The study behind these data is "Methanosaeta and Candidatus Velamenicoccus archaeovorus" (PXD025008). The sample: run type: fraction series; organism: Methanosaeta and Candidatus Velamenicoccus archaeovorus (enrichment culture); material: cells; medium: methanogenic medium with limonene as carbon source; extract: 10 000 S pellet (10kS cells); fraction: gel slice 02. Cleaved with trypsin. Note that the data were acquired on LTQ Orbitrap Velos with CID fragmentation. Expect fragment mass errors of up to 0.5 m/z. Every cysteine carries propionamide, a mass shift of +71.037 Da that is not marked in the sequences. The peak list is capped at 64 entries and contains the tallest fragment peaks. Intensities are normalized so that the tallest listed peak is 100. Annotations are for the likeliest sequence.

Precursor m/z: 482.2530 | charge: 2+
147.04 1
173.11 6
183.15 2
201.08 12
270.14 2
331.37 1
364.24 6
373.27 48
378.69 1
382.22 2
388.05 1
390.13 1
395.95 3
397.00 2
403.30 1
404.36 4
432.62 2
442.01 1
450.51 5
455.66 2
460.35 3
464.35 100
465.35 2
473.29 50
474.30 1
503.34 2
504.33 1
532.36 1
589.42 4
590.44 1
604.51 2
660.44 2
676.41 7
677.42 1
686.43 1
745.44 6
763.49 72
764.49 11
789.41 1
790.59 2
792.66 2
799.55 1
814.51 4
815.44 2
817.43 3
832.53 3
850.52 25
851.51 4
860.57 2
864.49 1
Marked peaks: 460.35 y4 | 589.42 y5 | 763.49 y7 | 382.22 y7²⁺ | 850.52 y8 | 201.08 b2 | 817.43 b8 | 745.44 y7-H2O | 373.27 y7-H2O²⁺ | 832.53 y8-H2O | 183.15 b2-H2O | 173.11 a2 | 473.29 p-H2O²⁺ | 590.44 y5 iso1 | 764.49 y7 iso1 | 851.51 y8 iso1
Candidate sequences: {"ISSSEEAIK": "99%"}
PTMs: none
Formula: C40H70N10O17
Theoretical neutral mass: 962.4920 Da
Error: -0.6 ppm
Matched intensity: 60%
Cleavages seen: 5 of 8
Order taken from the database: E6-I8